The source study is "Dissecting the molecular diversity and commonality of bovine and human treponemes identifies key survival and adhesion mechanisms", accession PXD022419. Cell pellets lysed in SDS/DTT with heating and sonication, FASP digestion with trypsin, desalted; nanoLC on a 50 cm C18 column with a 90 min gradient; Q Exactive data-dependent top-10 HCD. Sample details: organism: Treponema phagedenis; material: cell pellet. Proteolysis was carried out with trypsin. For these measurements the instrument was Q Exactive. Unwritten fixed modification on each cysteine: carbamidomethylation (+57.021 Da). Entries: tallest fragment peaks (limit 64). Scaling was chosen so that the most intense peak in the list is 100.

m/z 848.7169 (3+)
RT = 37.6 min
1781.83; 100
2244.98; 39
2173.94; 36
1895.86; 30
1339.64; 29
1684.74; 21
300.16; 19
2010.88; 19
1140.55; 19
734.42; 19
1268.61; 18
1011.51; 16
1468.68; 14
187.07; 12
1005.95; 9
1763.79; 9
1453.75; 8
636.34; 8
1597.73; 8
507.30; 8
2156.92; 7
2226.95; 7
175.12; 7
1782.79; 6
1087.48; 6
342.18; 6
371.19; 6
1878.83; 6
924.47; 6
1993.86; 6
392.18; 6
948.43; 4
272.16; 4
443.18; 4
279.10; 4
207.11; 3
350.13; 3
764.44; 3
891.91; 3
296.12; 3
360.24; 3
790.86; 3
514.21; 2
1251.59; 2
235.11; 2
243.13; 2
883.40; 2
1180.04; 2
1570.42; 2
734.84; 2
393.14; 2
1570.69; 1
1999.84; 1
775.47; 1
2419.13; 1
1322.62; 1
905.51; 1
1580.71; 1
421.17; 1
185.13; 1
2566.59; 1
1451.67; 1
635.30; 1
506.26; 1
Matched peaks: 175.12 (y1); 185.13 (int. IA); 187.07 (b2); 207.11 (int. AY-CO); 235.11 (int. AY); 243.13 (int. EI); 272.16 (a3); 279.10 (int. YD); 300.16 (b3); 350.13 (int. AYD); 360.24 (y3); 371.19 (b4); 393.14 (int. YDN); 443.18 (int. PSEE); 506.26 (y8++); 507.30 (y4); 514.21 (int. PSEEA); 636.34 (y5); 734.84 (y12++); 764.44 (y6); 790.86 (y13-NH3++); 924.47 (y7); 948.43 (y16++); 1005.95 (y17++); 1011.51 (y8); 1087.48 (y18++); 1140.55 (y9); 1251.59 (y10-NH3); 1268.61 (y10); 1322.62 (y11-NH3); 1339.64 (y11); 1451.67 (y12-NH3); 1468.68 (y12); 1580.71 (y13-NH3); 1597.73 (y13); 1763.79 (y15-H2O); 1781.83 (y15); 1878.83 (y16-NH3); 1895.86 (y16); 1993.86 (y17-NH3); 2010.88 (y17); 2156.92 (y18-NH3); 2173.94 (y18); 2244.98 (y19)
Peptide: GEIAYDNPSEEAQESCKEFGKR
Conf.: firm
Competing matches: none
Modified residues: only the fixed ones; Elemental formula: C106H162N30O41S; Monoisotopic mass: 2543.1234 Da; Mass error: +2.1 ppm; Matched intensity: 84%; Bond coverage: 18 of 21; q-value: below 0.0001; Protein: Flavodoxin (fldA, A0A0B7GTZ1); Residues: 122-143; Order taken from the database: G1-E2, P8-S9, G20-K21